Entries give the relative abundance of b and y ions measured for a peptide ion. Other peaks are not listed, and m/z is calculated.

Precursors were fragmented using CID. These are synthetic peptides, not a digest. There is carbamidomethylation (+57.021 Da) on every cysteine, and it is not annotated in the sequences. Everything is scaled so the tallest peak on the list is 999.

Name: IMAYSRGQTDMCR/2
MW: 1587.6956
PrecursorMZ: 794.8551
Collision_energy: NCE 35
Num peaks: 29
245.132 23 b2
316.169 25 b3
335.150 19 y2
390.197 8 b7++
434.176 8 y7++
466.190 681 y3
479.232 18 b4
512.227 10 y8++
555.743 12 y9++
562.264 10 b10++
566.264 13 b5
581.217 38 y4
637.274 26 y10++
672.793 49 y11++
682.265 56 y5
722.365 111 b6
738.313 50 y12++
779.387 65 b7
810.323 17 y6
867.345 205 y7
907.445 47 b8
1008.493 33 b9
1023.446 3 y8
1110.478 5 y9
1123.520 999 b10
1254.561 54 b11
1273.541 3 y10
1344.578 6 y11
1414.591 66 b12

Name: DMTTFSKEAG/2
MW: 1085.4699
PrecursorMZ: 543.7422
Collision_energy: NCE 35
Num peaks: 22
246.127 24 y5++
247.075 61 b2
276.119 17 y3
348.122 49 b3
370.185 72 y7++
404.214 72 y4
406.186 21 b7++
420.709 41 y8++
449.170 102 b4
470.708 116 b8++
486.229 322 y9++
491.246 291 y5
506.226 999 b9++
596.238 73 b5
638.314 162 y6
683.271 66 b6
739.362 108 y7
811.365 36 b7
840.410 148 y8
940.408 143 b8
971.450 3 y9
1011.445 6 b9

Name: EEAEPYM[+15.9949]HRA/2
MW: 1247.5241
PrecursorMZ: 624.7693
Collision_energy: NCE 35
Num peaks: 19
246.156 36 y2
259.092 51 b2
330.130 44 b3
383.215 79 y3
395.687 319 y6++
459.172 92 b4
460.208 97 y7++
495.727 321 y8++
530.250 81 y4
556.225 8 b5
560.248 38 y9++
580.245 151 b9++
693.314 51 y5
719.288 6 b6
790.366 999 y6
866.324 12 b7
919.409 47 y7
990.446 53 y8
1003.383 31 b8

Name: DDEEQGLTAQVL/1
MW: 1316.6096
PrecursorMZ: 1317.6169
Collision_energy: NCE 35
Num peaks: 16
430.266 1 y4
489.146 4 b4
531.314 9 y5
617.205 7 b5
644.398 8 y6
674.226 7 b6
701.419 19 y7
787.310 97 b7
829.478 28 y8
888.358 106 b8
958.520 23 y9
959.395 175 b9
1087.454 228 b10
1087.563 228 y10
1186.522 999 b11
1202.590 4 y11

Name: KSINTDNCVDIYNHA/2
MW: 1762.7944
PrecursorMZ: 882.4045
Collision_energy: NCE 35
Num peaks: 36
329.218 35 b3
341.157 88 y3
387.193 29 b7++
416.203 25 y7++
443.261 48 b4
467.208 31 b8++
496.219 78 y8++
504.220 308 y4
544.309 49 b5
574.256 76 b10++
617.304 381 y5
630.798 30 b11++
659.336 283 b6
661.278 116 y11++
712.330 46 b12++
718.299 45 y12++
732.331 284 y6
769.351 190 b13++
773.379 102 b7
774.841 96 y13++
818.357 410 y14++
831.400 68 y7
837.881 999 b14++
933.409 34 b8
991.430 125 y8
1032.478 117 b9
1105.473 414 y9
1147.505 465 b10
1220.500 218 y10
1260.589 198 b11
1321.548 154 y11
1423.652 245 b12
1435.591 129 y12
1537.695 346 b13
1548.675 49 y13
1635.707 82 y14

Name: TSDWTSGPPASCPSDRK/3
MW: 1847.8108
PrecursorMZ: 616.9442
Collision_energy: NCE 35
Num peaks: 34
189.087 20 b2
253.140 2 y4++
303.214 37 y2
304.114 64 b3
381.682 4 y6++
418.241 5 y3
425.198 18 y7++
460.716 26 y8++
490.193 91 b4
505.273 13 y4
509.243 33 y9++
557.769 239 y10++
586.280 398 y11++
591.241 107 b5
602.326 186 y5
629.796 644 y12++
678.273 28 b6
680.320 902 y13++
735.294 31 b7
762.356 14 y6
773.359 517 y14++
830.873 999 y15++
832.347 186 b8
849.388 8 y7
851.860 106 b16++
874.389 79 y16++
920.425 6 y8
929.400 3 b9
1000.437 3 b10
1017.478 10 y9
1087.469 20 b11
1114.531 1 y10
1247.500 2 b12
1359.632 2 y13

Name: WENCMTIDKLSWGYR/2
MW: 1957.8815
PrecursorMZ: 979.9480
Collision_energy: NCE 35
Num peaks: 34
316.129 50 b2
338.182 14 y2
395.204 116 y3
430.172 38 b3
455.251 3 y7++
569.306 13 y9++
581.283 178 y4
589.752 36 b9++
590.203 66 b4
646.294 29 b10++
668.315 526 y5
685.350 99 y11++
689.810 13 b11++
721.243 67 b5
765.366 110 y12++
781.399 381 y6
811.361 39 b13++
822.387 999 y13++
892.892 112 b14++
909.494 592 y7
935.375 319 b7
1024.521 433 y8
1050.402 150 b8
1137.605 236 y9
1178.497 55 b9
1238.653 402 y10
1291.581 187 b10
1369.693 206 y11
1378.613 45 b11
1529.724 68 y12
1564.692 77 b12
1621.714 6 b13
1643.767 60 y13
1784.777 48 b14

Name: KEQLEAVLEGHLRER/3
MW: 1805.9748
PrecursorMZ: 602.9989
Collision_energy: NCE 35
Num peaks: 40
175.119 17 y1
250.147 2 b4++
258.145 19 b2
287.177 5 y4++
304.162 7 y2
350.187 2 b6++
355.706 9 y5++
384.217 117 y6++
386.203 10 b3
448.738 16 y7++
456.263 6 b8++
460.263 8 y3
499.287 16 b4
505.281 40 y8++
520.785 6 b9++
554.815 57 y9++
573.347 21 y4
590.333 173 y10++
617.825 24 b11++
628.330 10 b5
654.855 206 y11++
674.367 10 b12++
699.367 16 b6
710.406 9 y5
711.397 255 y12++
752.418 25 b13++
767.427 127 y6
775.426 485 y13++
798.436 15 b7
816.939 58 b14++
839.947 999 y14++
896.470 4 y7
911.520 8 b8
1009.554 3 y8
1040.562 24 b9
1097.584 3 b10
1108.622 2 y9
1179.659 1 y10
1234.643 1 b11
1347.727 1 b12

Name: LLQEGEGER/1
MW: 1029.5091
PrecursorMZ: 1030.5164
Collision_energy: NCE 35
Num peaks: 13
304.162 21 y2
355.234 55 b3
361.183 466 y3
484.277 105 b4
490.226 35 y4
541.298 18 b5
547.247 999 y5
670.341 80 b6
676.290 124 y6
727.362 97 b7
804.348 76 y7
856.405 114 b8
917.432 110 y8

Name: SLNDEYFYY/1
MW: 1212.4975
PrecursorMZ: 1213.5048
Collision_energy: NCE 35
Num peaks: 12
345.145 9 y2
430.193 34 b4
492.213 13 y3
559.236 48 b5
655.276 60 y4
722.299 241 b6
784.319 14 y5
869.368 477 b7
899.346 15 y6
1013.389 44 y7
1032.431 999 b8
1126.473 1 y8